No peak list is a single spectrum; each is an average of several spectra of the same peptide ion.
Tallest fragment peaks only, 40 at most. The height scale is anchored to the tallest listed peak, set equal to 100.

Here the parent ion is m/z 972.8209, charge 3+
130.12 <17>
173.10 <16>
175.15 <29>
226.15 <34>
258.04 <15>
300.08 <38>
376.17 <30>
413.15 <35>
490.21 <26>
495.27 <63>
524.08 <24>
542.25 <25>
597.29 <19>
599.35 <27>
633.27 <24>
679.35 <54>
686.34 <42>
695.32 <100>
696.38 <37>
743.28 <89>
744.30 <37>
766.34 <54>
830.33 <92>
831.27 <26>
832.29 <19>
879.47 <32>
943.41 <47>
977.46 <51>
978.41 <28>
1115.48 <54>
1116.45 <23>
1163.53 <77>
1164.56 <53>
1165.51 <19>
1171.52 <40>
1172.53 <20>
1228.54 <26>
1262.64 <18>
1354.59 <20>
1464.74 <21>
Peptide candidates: {"ANNLVM[+15.9949]NVDGAIGSLFLDLLSGSGM[+15.9949]FTK": 0.90}
PTMs: oxidation on M6 and oxidation on M25 | Cleavages seen: 11 of 27 | Residues whose order the peaks leave open: A1-N3, V5-A11, G13-L17, D18-L19, M25-K28
Fragment matches: y1-17 = 130.12 | b3 = 300.08 | b4 = 413.15 | y4 = 542.25 | y5 = 599.35 | y6 = 686.34 | y7 = 743.28 | y7 iso1 = 744.30 | y8 = 830.33 | y8 iso1 = 831.27 | y9 = 943.41 | b11 = 1115.48 | b11 iso1 = 1116.45 | y11 = 1171.52 | y11 iso1 = 1172.53 | b12 = 1228.54 | b14-18 = 1354.59

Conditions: Biological source: Zea mays. Tandem mass spectra were obtained by HCD. Expect fragment mass errors of up to 0.5 m/z.